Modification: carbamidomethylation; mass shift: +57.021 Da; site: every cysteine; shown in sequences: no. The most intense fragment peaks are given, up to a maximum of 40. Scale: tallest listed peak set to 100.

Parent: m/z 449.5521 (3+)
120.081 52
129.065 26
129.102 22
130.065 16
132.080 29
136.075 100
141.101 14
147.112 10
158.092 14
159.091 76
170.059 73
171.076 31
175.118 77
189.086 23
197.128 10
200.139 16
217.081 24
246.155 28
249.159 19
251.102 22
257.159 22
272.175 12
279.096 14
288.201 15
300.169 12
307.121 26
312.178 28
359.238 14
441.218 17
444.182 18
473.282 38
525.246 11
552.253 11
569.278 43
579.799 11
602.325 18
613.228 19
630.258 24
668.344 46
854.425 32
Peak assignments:
mz,ion
175.118,y1
312.178,y2
441.218,y3
569.278,y4
668.344,y5
854.425,y6
217.081,b2
158.092,y1-NH3
552.253,y4-NH3
189.086,a2
251.102,int DY-CO
272.175,int LW-CO
279.096,int DY
300.169,int LW
136.075,immonium Y
159.091,immonium W
Peptide: TDYLWVQEHR (99%)
Modified residues: none; Formula: C61H87N17O18; Monoisotopic mass: 1345.6415 Da; Precursor mass error: -5.2 ppm; Matched intensity: 49%; Cleavages seen: 7 of 9; Neutral mass: 1345.634 Da

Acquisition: Sample source (organism): Mus musculus. The sample: material: male germ cells; fraction: fraction 1. The sample was digested using trypsin. Data were collected with HCD fragmentation on Q Exactive HF.